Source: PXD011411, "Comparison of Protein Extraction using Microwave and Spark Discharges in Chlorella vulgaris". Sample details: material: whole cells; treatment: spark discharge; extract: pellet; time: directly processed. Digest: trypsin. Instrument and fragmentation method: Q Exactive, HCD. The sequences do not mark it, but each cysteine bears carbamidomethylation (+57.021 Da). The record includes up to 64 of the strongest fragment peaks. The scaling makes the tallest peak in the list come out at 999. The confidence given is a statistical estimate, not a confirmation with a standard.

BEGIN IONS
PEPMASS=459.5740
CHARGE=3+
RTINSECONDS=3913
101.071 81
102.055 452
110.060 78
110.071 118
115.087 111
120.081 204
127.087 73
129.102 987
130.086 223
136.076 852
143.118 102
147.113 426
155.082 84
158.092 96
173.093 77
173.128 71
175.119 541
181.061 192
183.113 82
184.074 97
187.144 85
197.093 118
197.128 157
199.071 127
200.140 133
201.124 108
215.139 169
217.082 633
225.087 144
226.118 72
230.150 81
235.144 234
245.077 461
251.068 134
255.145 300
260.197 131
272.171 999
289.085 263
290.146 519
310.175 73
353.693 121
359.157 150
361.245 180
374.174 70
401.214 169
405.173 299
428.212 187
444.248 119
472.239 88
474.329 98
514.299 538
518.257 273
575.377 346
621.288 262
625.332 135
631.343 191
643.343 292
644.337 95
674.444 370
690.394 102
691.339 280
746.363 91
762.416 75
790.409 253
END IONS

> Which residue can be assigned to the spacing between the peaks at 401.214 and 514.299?
Taking the difference yields 113.085, in agreement with leucine or isoleucine (L/I), residue mass 113.084.

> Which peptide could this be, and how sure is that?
{"YVKDDIELEPR": 0.99}

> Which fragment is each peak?
175.119 = y(1) | 272.171 = y(2) | 401.214 = y(3) | 514.299 = y(4) | 643.343 = y(5) | 621.288 = b(5) | 158.092 = y(1)-NH3 | 255.145 = y(2)-NH3 | 625.332 = y(5)-H2O | 235.144 = a(2) | 359.157 = internal-KDD | 472.239 = internal-KDDI | 102.055 = imm E | 136.076 = imm Y
Likely interfering peptide: DEVTLTLK/2 at m/z 459.76, with 147.113 = y(1) | 245.077 = b(2) | 260.197 = y(2) | 361.245 = y(3) | 474.329 = y(4) | 575.377 = y(5) | 674.444 = y(6)